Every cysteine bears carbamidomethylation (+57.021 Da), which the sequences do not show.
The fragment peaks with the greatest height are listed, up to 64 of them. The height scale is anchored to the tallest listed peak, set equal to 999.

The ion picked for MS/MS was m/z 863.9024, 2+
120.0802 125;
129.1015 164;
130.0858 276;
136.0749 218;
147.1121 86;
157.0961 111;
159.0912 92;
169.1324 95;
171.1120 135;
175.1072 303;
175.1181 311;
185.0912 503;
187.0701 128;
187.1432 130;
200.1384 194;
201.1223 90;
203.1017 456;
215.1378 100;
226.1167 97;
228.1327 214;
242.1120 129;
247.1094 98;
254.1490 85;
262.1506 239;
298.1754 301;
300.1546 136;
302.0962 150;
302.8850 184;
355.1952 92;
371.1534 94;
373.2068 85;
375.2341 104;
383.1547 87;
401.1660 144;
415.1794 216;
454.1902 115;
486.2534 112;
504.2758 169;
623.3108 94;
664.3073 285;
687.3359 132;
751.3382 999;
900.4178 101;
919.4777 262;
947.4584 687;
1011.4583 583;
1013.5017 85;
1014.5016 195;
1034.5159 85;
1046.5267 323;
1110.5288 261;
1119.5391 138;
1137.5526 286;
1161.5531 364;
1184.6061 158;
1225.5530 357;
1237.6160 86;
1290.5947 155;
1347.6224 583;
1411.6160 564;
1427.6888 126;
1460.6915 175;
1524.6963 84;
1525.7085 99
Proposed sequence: TTLGEDVM(+15.99)LSCELSR
Conf.: confident, 99%
Chemical formula: C69H119N19O28S2 | Calculated mass: 1725.7913 Da | Mass error: -0.6 ppm | Cleavages seen: 12 of 14 | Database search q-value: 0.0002 | Protein's organism: Mus musculus | Measured neutral mass: 1725.790 Da | Stretches of unproven order: M8-L9
Labelled peaks:
171.1120 internal LG
175.1072 a2
175.1181 y1
185.0912 b2-H2O
187.0701 internal GE
187.1432 internal TL-CO
201.1223 internal LS
203.1017 b2
215.1378 internal TL
247.1094 internal VM(+15.99)
262.1506 y2
298.1754 b3-H2O
300.1546 internal LGE
302.0962 internal GED
355.1952 b4-H2O
373.2068 b4
375.2341 y3
401.1660 internal GEDV
415.1794 internal LGED
504.2758 y4
664.3073 y5
751.3382 y6
947.4584 y8-CH4SO
1011.4583 y8
1046.5267 y9-CH4SO
1110.5288 y9
1161.5531 y10-CH4SO
1225.5530 y10
1290.5947 y11-CH4SO
1347.6224 y12-CH4SO
1411.6160 y12
1524.6963 y13
1525.7085 y13 iso1

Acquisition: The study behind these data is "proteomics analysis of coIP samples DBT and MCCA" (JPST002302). Organism of origin: Mus musculus. Heart lysates in RIPA buffer immunoprecipitated with anti-DBT, anti-MCCA or IgG on protein G beads; tryptic peptides analysed label-free by nanoLC C18 on Q Exactive HF, positive ESI, data-dependent acquisition. Sample conditions: genotype: wild type; treatment: anti-MCCA antibody pull-down. Proteins were digested with trypsin. Ion dissociation was performed by HCD.